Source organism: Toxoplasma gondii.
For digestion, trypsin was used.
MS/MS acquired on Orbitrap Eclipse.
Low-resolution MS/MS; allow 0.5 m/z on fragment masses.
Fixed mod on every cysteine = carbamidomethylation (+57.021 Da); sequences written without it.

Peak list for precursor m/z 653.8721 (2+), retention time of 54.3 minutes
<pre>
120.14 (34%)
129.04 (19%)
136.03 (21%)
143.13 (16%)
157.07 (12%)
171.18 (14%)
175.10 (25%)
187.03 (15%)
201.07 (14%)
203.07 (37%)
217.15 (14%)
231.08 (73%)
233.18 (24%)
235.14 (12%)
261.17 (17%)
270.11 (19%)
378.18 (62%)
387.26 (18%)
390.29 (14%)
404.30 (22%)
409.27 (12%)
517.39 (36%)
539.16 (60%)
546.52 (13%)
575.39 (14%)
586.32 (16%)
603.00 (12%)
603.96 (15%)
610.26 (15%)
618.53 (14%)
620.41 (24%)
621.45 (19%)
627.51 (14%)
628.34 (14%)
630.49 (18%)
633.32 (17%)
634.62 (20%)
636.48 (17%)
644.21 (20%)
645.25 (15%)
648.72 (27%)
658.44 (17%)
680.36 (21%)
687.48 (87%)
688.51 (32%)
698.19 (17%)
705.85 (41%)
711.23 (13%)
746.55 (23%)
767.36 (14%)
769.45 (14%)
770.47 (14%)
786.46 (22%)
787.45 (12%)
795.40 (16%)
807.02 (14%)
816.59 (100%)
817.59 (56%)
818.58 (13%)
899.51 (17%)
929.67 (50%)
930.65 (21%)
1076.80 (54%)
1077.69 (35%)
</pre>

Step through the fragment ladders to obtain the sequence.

With m/z 653.8721 and charge 2+, the precursor has a neutral mass of 1305.730 Da.

In the y series, reading runs from the C-terminus and begins at water plus a proton (19.018):
y1 175.10: +156.08 = R
y3 404.30: +229.20 = possibly D + N, or K/Q + T (order not shown)
y4 517.39: +113.09 = L/I
y5 630.49: +113.10 = L/I
y6 687.48: +56.99 = G
y7 816.59: +129.11 = E
y8 929.67: +113.08 = L/I
y9 1076.80: +147.13 = F
Step from the final y ion to the whole peptide (MH+): 229.94 = possibly D + D, or E + T, or M + V (order not shown)

Beginning at a proton (1.007), read the b ions from the N-terminus:
b2 231.08: +230.07 = possibly D + D, or E + T, or M + V (order not shown)
b3 378.18: +147.10 = F
b5 620.41: +242.23 = possibly E + L/I, or K/Q + N (order not shown)

Reading, N- to C-terminus: [gap 230.07]FLEGLL[gap 229.20]R (unresolved stretches are given as masses). Leu and Ile weigh the same, so both are written L.

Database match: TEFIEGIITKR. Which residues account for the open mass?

230.07 Da is TE, whose residues add up to 230.090.
229.20 Da is TK, whose residues add up to 229.143.
The peptide's calculated mass is 1305.729 Da.

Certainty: high, 99%
Fragment annotation:
816.59	y7
687.48	y6
231.08	b2
378.18	b3
539.16	y9(2+)
817.59	y7 iso1
1076.80	y9
929.67	y8
203.07	a2
517.39	y4
1077.69	y9 iso1
120.14	immonium F
688.51	y6 iso1
175.10	y1
620.41	b5
404.30	y3
930.65	y8 iso1
630.49	y5
387.26	y3-NH3
157.07	y1-H2O